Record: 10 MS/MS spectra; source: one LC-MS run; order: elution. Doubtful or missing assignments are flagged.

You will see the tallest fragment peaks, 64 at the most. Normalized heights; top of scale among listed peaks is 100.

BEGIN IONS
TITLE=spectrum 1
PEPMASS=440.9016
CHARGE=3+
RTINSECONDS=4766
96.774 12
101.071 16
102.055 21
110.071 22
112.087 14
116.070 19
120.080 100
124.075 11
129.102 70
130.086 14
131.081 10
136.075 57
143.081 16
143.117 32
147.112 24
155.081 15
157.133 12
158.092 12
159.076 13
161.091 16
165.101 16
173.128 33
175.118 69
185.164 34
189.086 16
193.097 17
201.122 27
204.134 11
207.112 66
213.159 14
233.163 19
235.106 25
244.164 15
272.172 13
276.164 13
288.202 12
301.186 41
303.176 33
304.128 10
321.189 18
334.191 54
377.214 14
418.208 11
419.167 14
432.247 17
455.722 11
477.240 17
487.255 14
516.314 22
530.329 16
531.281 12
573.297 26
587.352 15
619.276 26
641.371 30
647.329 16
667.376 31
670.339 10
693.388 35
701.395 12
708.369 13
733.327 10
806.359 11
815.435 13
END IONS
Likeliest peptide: ISFSANNASK(cam)PK
ID confidence: 0.65
Neutral mass: 1319.683 Da
Peak assignments: 120.080 [imm F]; 129.102 [y1-H2O]; 130.086 [y1-NH3]; 147.112 [y1]; 173.128 [a2]; 201.122 [b2]; 244.164 [y2]; 487.255 [y9++]; 516.314 [y4]; 587.352 [y5]; 701.395 [y6]; 815.435 [y7]

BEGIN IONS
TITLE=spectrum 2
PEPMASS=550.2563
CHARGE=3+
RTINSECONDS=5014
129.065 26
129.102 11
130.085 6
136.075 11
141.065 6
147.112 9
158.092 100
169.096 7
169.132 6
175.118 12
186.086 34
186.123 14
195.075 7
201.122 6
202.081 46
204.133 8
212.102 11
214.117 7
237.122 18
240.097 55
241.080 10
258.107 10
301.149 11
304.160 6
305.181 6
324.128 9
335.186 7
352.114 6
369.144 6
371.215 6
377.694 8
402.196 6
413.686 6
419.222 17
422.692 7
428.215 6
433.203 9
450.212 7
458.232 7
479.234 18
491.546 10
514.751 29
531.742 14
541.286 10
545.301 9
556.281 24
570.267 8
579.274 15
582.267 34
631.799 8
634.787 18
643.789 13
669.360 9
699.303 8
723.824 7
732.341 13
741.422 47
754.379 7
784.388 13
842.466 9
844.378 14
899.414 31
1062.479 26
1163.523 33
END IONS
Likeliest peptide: (cam)-GASNVTYDDIHNTGK
ID confidence: 0.65
Neutral mass: 1647.747 Da
Peak assignments: 129.102 [y1-H2O]; 130.085 [y1-NH3]; 136.075 [imm Y]; 147.112 [y1]; 158.092 [a2]; 186.086 [b2]; 186.123 [y2-H2O]; 201.122 [int VT]; 202.081 [int SN]; 204.133 [y2]; 214.117 [int NV]; 301.149 [int SNV]; 305.181 [y3]; 335.186 [y6++]; 402.196 [y4-NH3]; 419.222 [y4]; 450.212 [y8++]; 531.742 [y9++]; 556.281 [y5]; 582.267 [y10++]; 631.799 [y11++]; 669.360 [y6]; 723.824 [y13-NH3++]; 732.341 [y13++]; 784.388 [y7]; 899.414 [y8]; 1062.479 [y9]; 1163.523 [y10]

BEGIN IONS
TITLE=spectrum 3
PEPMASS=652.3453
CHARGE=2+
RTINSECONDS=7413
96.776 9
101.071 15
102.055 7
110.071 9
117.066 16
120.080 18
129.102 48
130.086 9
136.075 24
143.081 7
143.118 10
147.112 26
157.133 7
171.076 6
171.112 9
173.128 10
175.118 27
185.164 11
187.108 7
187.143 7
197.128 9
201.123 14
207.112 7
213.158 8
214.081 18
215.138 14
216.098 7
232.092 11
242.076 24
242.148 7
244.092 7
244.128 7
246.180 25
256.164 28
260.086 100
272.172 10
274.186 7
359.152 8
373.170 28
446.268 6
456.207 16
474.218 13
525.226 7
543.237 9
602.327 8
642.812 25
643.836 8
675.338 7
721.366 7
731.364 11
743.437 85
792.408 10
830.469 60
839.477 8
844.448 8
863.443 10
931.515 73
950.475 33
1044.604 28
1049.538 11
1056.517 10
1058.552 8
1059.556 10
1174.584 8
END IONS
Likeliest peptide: (cam)-SDLTSPSITAVR
ID confidence: 0.65
Alternative assignments: SD(cam)LTSPSITAVR, probability 0.05
The peaks do not settle the modification site.
Neutral mass: 1302.676 Da
Peak assignments for the first candidate: 117.066 [a1]; 143.118 [int AV-CO]; 171.112 [int AV]; 173.128 [int SI-CO]; 175.118 [y1]; 187.143 [int LT-CO]; 197.128 [int LT-H2O]; 201.123 [int SI]; 215.138 [int LT]; 232.092 [a2]; 242.076 [b2-H2O]; 260.086 [b2]; 274.186 [y2]; 373.170 [b3]; 446.268 [y4]; 456.207 [b4-H2O]; 474.218 [b4]; 543.237 [b5-H2O]; 643.836 [precursor-NH3++]; 743.437 [y7]; 830.469 [y8]; 931.515 [y9]; 1044.604 [y10]

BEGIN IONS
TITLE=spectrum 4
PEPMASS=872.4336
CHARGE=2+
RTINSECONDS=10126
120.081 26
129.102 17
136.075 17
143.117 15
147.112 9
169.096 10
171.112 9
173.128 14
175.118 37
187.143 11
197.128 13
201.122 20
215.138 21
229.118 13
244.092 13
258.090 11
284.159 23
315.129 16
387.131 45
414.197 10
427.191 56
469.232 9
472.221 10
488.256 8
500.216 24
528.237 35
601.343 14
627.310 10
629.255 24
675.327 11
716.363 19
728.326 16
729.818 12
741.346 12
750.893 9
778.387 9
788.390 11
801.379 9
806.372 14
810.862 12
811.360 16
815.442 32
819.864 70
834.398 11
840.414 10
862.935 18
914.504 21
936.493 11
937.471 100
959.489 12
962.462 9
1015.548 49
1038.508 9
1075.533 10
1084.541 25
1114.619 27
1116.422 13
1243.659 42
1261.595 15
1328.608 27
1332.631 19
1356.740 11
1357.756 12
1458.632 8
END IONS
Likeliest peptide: C(cam)PEIEVTVVDINQAR picked at isotope +1
ID confidence: 0.90
Molecular formula: C73H123N21O26S; Calculated monoisotopic mass: 1741.8669 Da; Neutral mass: 1742.853 Da (M+1 peak); Residues the ladder does not order: C1-P2, N12-A14
Peak assignments: 175.118 [y1]; 258.090 [b2]; 387.131 [b3]; 472.221 [a4]; 488.256 [y4]; 500.216 [b4]; 601.343 [y5]; 629.255 [b5]; 716.363 [y6]; 728.326 [b6]; 811.360 [b7-H2O]; 815.442 [y7]; 862.935 [precursor-H2O++]; 914.504 [y8]; 1015.548 [y9]; 1114.619 [y10]; 1243.659 [y11]; 1356.740 [y12]

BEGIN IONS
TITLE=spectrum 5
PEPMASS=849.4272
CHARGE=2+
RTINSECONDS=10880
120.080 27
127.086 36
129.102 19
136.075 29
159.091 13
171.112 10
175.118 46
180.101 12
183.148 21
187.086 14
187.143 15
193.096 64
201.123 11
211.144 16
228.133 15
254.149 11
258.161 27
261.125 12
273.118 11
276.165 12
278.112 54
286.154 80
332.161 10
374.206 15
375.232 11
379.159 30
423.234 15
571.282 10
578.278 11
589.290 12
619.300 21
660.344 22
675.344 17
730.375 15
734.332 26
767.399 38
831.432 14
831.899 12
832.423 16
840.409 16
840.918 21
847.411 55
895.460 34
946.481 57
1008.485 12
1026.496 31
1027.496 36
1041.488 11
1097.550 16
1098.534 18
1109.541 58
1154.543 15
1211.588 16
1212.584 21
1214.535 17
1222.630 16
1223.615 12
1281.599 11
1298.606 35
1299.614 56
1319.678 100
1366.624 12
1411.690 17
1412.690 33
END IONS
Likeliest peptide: (cam)-YGTPLYVLDEDTVR
ID confidence: 0.35
Neutral mass: 1696.840 Da
Peak assignments: 136.075 [imm Y]; 175.118 [y1]; 183.148 [int PL-CO]; 193.096 [a1]; 201.123 [int TV]; 211.144 [int PL]; 278.112 [b2]; 374.206 [int PLY]; 375.232 [y3]; 379.159 [b3]; 571.282 [b5-H2O]; 589.290 [b5]; 619.300 [y5]; 660.344 [y11++]; 730.375 [y13-H2O++]; 734.332 [y6]; 840.409 [precursor-H2O++]; 840.918 [precursor-H2O++ 13C]; 847.411 [y7]; 946.481 [y8]; 1109.541 [y9]; 1222.630 [y10]; 1319.678 [y11]

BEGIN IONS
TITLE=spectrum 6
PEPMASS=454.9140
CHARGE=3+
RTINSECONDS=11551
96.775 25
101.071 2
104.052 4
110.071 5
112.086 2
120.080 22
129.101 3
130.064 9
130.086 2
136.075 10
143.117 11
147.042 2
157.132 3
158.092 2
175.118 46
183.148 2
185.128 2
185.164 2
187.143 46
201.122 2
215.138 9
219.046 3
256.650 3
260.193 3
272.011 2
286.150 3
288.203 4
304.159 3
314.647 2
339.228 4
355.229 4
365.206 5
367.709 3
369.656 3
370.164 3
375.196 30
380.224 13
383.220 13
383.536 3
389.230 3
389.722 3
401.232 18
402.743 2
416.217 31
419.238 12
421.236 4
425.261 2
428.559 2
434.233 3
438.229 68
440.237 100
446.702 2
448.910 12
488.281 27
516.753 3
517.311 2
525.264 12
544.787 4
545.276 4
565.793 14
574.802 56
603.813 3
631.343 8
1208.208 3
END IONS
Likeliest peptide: TIVVVLPDLAER, carrying a calcium ion in place of two protons (+37.947 Da) at an undetermined site
ID confidence: 0.90
Neutral mass: 1361.720 Da
Peak assignments: 112.086 [imm R-NH3]; 158.092 [y1-NH3]; 175.118 [y1]; 187.143 [a2]; 215.138 [b2]; 286.150 [y2-H2O]; 304.159 [y2]; 369.656 [y6++]; 375.196 [y3]; 383.536 [y10+++]; 448.910 [precursor-H2O+++]; 488.281 [y4]; 516.753 [y9-NH3++]; 525.264 [y9++]; 565.793 [y10-H2O++]; 574.802 [y10++]; 631.343 [y11++]

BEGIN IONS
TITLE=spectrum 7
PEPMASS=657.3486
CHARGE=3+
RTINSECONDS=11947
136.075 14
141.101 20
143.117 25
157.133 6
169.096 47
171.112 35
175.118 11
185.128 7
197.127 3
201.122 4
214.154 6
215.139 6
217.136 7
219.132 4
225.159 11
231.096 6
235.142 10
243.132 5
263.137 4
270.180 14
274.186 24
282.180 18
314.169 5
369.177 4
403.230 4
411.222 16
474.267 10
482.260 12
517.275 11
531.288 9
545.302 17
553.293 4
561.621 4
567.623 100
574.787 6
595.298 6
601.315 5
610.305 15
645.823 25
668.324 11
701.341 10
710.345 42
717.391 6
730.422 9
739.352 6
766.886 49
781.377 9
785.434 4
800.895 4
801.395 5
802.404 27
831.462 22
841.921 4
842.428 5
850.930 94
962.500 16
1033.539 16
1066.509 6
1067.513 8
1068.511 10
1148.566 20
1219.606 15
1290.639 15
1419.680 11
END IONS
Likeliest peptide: GLVPAIEAADAMTK(cam)AAEVR
ID confidence: 0.90
Molecular formula: C84H144N24O28S; Calculated monoisotopic mass: 1969.0303 Da; Neutral mass: 1969.024 Da; Residues the ladder does not order: G1-L2
Peak assignments: 141.101 [int PA-CO]; 143.117 [a2]; 157.133 [int AI-CO]; 169.096 [int PA]; 171.112 [b2]; 175.118 [y1]; 185.128 [int AI]; 197.127 [int VP]; 215.139 [int IE-CO]; 243.132 [int IE]; 270.180 [b3]; 274.186 [y2]; 282.180 [int PAI]; 314.169 [int AIE]; 403.230 [y3]; 411.222 [int PAIE]; 474.267 [y4]; 482.260 [int PAIEA]; 517.275 [y9++]; 545.302 [y5]; 553.293 [int PAIEAA]; 567.623 [y16+++]; 574.787 [y10++]; 610.305 [y11++]; 645.823 [y12++]; 701.341 [y13-H2O++]; 710.345 [y13++]; 730.422 [y6]; 766.886 [y14++]; 802.404 [y15++]; 831.462 [y7]; 841.921 [y16-H2O++]; 842.428 [y16-H2O++ 13C]; 850.930 [y16++]; 962.500 [y8]; 1033.539 [y9]; 1148.566 [y10]; 1219.606 [y11]; 1290.639 [y12]; 1419.680 [y13]

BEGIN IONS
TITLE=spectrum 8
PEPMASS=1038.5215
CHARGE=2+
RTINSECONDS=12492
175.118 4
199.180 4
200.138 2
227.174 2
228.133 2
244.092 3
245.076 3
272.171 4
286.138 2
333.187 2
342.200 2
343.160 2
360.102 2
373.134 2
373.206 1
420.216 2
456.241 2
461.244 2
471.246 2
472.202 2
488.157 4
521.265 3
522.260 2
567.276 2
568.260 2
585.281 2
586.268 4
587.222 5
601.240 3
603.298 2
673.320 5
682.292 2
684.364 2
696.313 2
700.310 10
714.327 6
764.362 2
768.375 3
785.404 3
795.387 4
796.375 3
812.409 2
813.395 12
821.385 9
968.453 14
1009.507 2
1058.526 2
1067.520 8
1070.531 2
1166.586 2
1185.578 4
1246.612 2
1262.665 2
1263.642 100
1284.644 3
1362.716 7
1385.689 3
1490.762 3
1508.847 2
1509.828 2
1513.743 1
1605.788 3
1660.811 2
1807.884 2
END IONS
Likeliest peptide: LIDQ(deam)DQVPVVFGGWTSASR
ID confidence: 0.99
Molecular formula: C93H142N24O30; Calculated monoisotopic mass: 2075.0324 Da; Neutral mass: 2075.028 Da; Residues the ladder does not order: G13-W14, A17-S18
Peak assignments: 175.118 [y1]; 199.180 [a2]; 200.138 [int QV-CO]; 227.174 [b2]; 228.133 [int QV]; 244.092 [int DQ]; 245.076 [int DQ(deam)]; 333.187 [y3]; 342.200 [b3]; 343.160 [int DQV]; 360.102 [int DQ(deam)D]; 373.134 [int Q(deam)DQ]; 420.216 [y4]; 471.246 [b4]; 472.202 [int Q(deam)DQV]; 488.157 [int DQ(deam)DQ]; 521.265 [y5]; 568.260 [b5-H2O]; 586.268 [b5]; 696.313 [b6-H2O]; 714.327 [b6]; 764.362 [y7]; 785.404 [a7]; 795.387 [b7-H2O]; 796.375 [b7-NH3]; 813.395 [b7]; 821.385 [y8]; 968.453 [y9]; 1009.507 [b9]; 1067.520 [y10]; 1166.586 [y11]; 1246.612 [y12-NH3]; 1263.642 [y12]; 1362.716 [y13]; 1490.762 [y14]; 1605.788 [y15]

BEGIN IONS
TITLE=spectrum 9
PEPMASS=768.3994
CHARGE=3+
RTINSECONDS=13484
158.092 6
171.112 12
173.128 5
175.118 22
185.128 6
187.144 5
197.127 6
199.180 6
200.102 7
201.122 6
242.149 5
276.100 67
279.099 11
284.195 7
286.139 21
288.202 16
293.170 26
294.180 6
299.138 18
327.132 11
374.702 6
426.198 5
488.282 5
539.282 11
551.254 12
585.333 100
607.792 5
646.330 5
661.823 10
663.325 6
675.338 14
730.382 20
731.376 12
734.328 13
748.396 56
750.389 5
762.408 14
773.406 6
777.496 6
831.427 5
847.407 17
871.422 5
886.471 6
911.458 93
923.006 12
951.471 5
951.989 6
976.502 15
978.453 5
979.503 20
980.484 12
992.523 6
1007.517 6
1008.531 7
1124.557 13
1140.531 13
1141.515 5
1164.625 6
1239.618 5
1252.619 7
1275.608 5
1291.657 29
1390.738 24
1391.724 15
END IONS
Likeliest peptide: GDLIGALHTLADGGVYYPAEIR picked at isotope +2
ID confidence: 0.99
Molecular formula: C104H161N27O32; Calculated monoisotopic mass: 2300.1801 Da; Neutral mass: 2302.176 Da (M+2 peak); Residues the ladder does not order: G1-L3, G5-D12, A19-E20
Peak assignments: 158.092 [y1-NH3]; 171.112 [int IG]; 175.118 [y1]; 185.128 [int AL]; 242.149 [int IGA]; 284.195 [int LIG]; 286.139 [b3]; 288.202 [y2]; 293.170 [y5++]; 299.138 [int YY-CO]; 327.132 [int YY]; 374.702 [y6++]; 426.198 [int VYY]; 488.282 [y4]; 585.333 [y5]; 646.330 [b14++]; 730.382 [y6-H2O]; 731.376 [y6-NH3]; 748.396 [y6]; 911.458 [y7]; 951.989 [y18++]; 992.523 [y8-H2O]; 1008.531 [y19++]; 1124.557 [y10]; 1291.657 [b14]; 1390.738 [b15]

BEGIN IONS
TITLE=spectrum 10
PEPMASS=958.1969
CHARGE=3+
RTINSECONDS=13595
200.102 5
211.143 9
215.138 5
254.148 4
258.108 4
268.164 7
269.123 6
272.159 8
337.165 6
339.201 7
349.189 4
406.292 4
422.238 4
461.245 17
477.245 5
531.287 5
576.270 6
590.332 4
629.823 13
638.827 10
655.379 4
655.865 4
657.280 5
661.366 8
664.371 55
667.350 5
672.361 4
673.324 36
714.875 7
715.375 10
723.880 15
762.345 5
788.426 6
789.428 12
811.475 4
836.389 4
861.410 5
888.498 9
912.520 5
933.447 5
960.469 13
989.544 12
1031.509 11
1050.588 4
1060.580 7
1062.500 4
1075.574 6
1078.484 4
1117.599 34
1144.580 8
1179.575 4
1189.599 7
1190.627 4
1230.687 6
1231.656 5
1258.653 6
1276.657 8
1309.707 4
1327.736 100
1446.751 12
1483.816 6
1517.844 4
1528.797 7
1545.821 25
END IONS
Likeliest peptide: VLNGLK(cam)ETYNSLGVPIGATVQAIQAMK
ID confidence: 0.20
Alternative assignments: (cam)-VLNGLKETYNSLGVPIGATVQAIQAMK, probability 0.15
The peaks do not settle the modification site.
Neutral mass: 2871.569 Da
Peak assignments for the first candidate: 200.102 [int QA]; 211.143 [int PI]; 254.148 [int GVP]; 268.164 [int PIG]; 272.159 [int ATV]; 339.201 [int PIGA]; 349.189 [y3]; 477.245 [y4]; 590.332 [y5]; 629.823 [b11-H2O++]; 638.827 [b11++]; 655.865 [y13-NH3++]; 661.366 [y6]; 664.371 [y13++]; 714.875 [b13-H2O++]; 715.375 [b13-NH3++]; 723.880 [b13++]; 789.428 [y7]; 811.475 [b7]; 888.498 [y8]; 912.520 [b8]; 989.544 [y9]; 1060.580 [y10]; 1075.574 [b9]; 1117.599 [y11]; 1189.599 [b10]; 1230.687 [y12]; 1258.653 [b11-H2O]; 1276.657 [b11]; 1309.707 [y13-H2O]; 1327.736 [y13]; 1446.751 [b13]; 1483.816 [y15]; 1528.797 [b14-NH3]; 1545.821 [b14]

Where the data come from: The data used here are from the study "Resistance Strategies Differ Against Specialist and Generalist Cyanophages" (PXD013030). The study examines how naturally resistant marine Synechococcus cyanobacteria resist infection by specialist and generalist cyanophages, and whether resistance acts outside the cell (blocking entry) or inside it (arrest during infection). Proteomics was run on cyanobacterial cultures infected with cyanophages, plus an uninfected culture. The proteins underwent trypsin digestion. Precursors were fragmented using HCD; instrument: Q Exactive.